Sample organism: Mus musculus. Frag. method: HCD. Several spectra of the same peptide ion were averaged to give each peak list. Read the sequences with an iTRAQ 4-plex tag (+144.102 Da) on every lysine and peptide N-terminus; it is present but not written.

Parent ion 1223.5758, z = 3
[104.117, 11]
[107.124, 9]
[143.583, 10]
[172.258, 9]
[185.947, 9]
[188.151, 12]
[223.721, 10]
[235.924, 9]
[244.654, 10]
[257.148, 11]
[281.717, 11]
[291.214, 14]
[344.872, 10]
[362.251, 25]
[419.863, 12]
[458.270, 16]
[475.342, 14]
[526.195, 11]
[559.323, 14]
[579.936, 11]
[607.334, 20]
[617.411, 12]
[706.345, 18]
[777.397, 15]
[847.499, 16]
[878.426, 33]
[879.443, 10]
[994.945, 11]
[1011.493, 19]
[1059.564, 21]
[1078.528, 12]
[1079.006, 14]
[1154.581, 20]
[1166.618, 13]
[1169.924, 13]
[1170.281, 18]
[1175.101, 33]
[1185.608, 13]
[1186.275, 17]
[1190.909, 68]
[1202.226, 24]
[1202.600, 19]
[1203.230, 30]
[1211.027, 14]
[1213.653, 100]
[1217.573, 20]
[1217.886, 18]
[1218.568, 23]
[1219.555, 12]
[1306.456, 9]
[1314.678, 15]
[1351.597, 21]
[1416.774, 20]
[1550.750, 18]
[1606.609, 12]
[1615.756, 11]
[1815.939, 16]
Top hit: ALETM[Oxidation]AEQTTDVVHS[Phospho]PSTDTTPGPDTEAALAK
Posterior probability: 0.90
Modifications: oxidation on M5 and phosphorylation on S15
Share of listed intensity explained: 57%
Bonds covered: 14 of 31
From protein: Microtubule-associated protein 4 (Map4, P27546)
Species: Mus musculus
Order not fixed by the main ion series: A1-E3, E7-D11, V12-S15, P16-T20, P22-G23, P24-D25, T26-E27
Peaks accounted for:
- y11, 1213.653
- parent-H3PO4³⁺, 1190.909
- b15-H3PO4²⁺, 878.426
- y2, 362.251
- parent-CH4SO³⁺, 1202.226
- b10-H2O, 1218.568
- b11, 1351.597
- y9, 1059.564
- y11²⁺, 607.334
- parent-H2O³⁺, 1217.573
- y19-H3PO4²⁺, 1011.493
- parent-NH3³⁺, 1217.886
- b5, 706.345
- b3, 458.270
- y17, 1815.939
- y7, 847.499
- b6, 777.397
- y12, 1314.678
- y3, 475.342
- y1, 291.214
- b4, 559.323
- y5, 617.411
- a1, 188.151
- b10-NH3, 1219.555
- b19-H3PO4²⁺, 1078.528